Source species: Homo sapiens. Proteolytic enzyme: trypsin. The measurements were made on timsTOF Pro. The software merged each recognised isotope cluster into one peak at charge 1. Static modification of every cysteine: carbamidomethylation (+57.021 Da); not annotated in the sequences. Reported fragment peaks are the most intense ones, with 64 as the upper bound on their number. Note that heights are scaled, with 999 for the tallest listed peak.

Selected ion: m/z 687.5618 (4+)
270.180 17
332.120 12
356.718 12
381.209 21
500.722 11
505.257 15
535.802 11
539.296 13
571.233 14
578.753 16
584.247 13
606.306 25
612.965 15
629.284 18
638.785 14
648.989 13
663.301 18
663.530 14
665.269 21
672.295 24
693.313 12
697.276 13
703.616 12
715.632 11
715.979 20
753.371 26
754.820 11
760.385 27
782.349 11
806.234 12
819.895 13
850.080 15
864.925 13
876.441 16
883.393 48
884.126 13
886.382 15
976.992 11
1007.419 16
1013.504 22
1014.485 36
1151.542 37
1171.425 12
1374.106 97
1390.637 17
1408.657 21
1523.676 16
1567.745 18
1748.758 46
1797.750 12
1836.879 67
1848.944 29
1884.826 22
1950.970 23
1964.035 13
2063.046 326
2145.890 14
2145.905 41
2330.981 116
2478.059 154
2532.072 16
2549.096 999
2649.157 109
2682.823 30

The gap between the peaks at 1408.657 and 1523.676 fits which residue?
gap=115.019; residue=aspartate (D); residue mass=115.027

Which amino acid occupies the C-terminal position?
R, arginine.

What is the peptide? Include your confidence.
- VVAFWMEHSHDQEHGGFFTCLGR	99%

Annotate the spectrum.
505.257 [y4], 606.306 [y5], 753.371 [y6], 1014.485 [y9], 1151.542 [y10], 1408.657 [y12], 1523.676 [y13], 1884.826 [y16], 715.632 [y18(3+)], 2330.981 [y19], 2478.059 [y20], 2549.096 [y21], 883.393 [y22(3+)], 270.180 [b3], 1390.637 [y12-H2O], 2532.072 [y21-NH3]